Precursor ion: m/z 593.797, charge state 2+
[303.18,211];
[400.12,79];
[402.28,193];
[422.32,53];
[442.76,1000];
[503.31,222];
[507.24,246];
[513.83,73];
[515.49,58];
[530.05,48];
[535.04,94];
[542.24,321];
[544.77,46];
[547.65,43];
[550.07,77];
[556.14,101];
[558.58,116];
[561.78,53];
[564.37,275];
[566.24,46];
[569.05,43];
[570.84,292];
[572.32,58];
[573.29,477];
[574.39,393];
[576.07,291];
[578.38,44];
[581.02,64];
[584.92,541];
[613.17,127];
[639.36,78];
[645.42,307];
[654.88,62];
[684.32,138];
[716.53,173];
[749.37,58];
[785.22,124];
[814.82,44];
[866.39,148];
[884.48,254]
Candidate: [Acetyl]-MEPAAAATVQR, probability 99%
Modifications: acetylation on the N-terminus
Chemical formula: C49H83N15O17S
Intensity explained: 63%
Species: Homo sapiens
Observed mass: 1185.579 Da
Residues the ladder does not order: V9-R11
Fragment assignments: y9(2+) 442.76, precursor-18(2+) 584.92, y5 574.39, b5 542.24, y6 645.42, y9 or b9 884.48, y10(2+) 507.24, y4 503.31, y2 or b2 303.18, y3 402.28, y7 716.53, b9-18 866.39, b7 684.32, b6 613.17, b8 785.22, b3 400.12

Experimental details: Taxon: Homo sapiens. Sample conditions: strain: HEK293T; material: cell lysate, soluble fraction after heating; treatment: thermal gradient 42-62 °C (PISA); fraction: 2. Protein cleavage by trypsin. MS2 spectra: CID, acquired on Orbitrap Eclipse. Fragment masses are of low resolution, good to about 0.5 m/z.